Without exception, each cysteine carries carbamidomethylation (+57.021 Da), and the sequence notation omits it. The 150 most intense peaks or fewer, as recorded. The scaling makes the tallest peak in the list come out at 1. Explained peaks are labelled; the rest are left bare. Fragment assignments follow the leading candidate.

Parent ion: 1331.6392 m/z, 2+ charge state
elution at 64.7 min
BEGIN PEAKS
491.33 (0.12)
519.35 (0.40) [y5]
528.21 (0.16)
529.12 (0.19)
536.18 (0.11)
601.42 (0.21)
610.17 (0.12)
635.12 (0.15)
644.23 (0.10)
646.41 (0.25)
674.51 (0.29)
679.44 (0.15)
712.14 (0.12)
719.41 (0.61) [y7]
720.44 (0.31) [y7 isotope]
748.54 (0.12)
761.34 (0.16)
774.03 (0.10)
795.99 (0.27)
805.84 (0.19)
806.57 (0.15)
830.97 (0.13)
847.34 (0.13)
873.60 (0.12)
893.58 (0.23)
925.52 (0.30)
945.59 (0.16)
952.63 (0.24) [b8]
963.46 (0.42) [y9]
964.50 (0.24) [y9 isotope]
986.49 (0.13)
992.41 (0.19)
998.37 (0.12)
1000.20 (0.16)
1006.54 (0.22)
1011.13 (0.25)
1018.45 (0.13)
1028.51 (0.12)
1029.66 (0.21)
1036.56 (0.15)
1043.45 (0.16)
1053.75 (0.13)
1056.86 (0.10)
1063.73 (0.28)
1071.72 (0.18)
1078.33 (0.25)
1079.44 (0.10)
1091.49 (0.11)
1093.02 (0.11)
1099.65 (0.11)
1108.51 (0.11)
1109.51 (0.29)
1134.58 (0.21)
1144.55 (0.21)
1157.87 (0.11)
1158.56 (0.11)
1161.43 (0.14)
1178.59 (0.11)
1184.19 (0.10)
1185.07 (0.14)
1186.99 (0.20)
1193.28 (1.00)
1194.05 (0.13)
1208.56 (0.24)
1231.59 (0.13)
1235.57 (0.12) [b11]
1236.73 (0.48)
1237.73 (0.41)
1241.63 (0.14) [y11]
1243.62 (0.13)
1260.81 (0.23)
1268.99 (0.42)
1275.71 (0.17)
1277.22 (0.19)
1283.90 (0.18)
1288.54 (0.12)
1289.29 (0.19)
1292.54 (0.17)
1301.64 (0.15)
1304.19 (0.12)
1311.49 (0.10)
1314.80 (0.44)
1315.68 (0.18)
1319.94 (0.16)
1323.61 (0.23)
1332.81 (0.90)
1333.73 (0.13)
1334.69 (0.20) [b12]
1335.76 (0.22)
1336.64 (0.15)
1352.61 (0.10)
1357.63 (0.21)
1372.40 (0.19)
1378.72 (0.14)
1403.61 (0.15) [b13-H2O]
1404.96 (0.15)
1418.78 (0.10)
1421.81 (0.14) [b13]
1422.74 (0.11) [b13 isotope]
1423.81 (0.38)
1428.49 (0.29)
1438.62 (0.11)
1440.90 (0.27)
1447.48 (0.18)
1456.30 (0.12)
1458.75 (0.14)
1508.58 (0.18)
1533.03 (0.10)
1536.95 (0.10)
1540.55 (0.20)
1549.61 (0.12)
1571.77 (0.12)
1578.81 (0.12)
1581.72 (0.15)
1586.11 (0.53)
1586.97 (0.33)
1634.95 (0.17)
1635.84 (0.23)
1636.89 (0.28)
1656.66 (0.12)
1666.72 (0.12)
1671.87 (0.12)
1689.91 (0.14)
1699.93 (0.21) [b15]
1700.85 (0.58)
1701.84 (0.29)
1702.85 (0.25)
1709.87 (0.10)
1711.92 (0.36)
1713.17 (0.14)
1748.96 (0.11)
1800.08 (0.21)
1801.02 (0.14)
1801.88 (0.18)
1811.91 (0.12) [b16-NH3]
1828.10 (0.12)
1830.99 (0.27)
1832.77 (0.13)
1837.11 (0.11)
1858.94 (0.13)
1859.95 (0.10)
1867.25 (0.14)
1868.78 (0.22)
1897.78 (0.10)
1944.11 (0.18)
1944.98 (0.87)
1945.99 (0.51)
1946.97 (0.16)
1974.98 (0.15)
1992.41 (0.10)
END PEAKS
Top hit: YDSILGRFPGEVSYDEDSITVDGK
ID confidence: 0.90
Modified residues: none
Molecular formula: C117H176N28O43
Theoretical neutral mass: 2661.2446 Da
Error: +7.2 ppm
Explained intensity: 11%

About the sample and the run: organism=Cutibacterium granulosum DSM 20700. The proteins underwent trypsin digestion. The measurements used Orbitrap Fusion Lumos as the mass spectrometer and CID for fragmentation. Fragment tolerance: 0.5 m/z.